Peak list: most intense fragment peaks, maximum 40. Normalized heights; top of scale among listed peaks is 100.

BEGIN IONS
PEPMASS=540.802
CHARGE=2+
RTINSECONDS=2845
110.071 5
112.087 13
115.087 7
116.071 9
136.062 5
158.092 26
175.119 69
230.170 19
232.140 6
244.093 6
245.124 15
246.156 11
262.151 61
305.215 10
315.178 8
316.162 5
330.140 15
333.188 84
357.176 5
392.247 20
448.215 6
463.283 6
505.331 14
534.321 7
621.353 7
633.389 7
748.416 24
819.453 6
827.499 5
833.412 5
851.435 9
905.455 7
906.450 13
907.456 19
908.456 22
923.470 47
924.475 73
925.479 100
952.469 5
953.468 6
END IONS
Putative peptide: [TMTpro]-SLQDASR
Estimated probability: 99%
Molecular formula: C38[13C]7H78N12[15N]2O16
Bonds covered: 6 of 6
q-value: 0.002
Source protein: Pre-B-cell leukemia transcription factor-interacting protein 1 (PBXIP1, Q96AQ6)
Position in protein: 415-421
Stretches of unproven order: none
Assigned peaks:
| m/z | ion |
|---|---|
| 112.09 | imm(R-NH3) |
| 158.09 | y1-NH3 |
| 175.12 | y1 |
| 244.09 | QD internal |
| 245.12 | y2-NH3 |
| 262.15 | y2 |
| 305.22 | cleaved tag |
| 315.18 | y3-H2O |
| 316.16 | y3-NH3 |
| 333.19 | y3 |
| 357.18 | LQD internal |
| 392.25 | b1 |
| 448.22 | y4 |
| 505.33 | b2 |
| 633.39 | b3 |
| 748.42 | b4 |
| 819.45 | b5 |

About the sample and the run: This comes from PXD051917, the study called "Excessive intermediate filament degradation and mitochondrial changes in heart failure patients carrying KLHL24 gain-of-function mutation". Species: Homo sapiens. The proteins underwent trypsin digestion. Mass spectrometer: Orbitrap Exploris 480. Fragmentation method: HCD.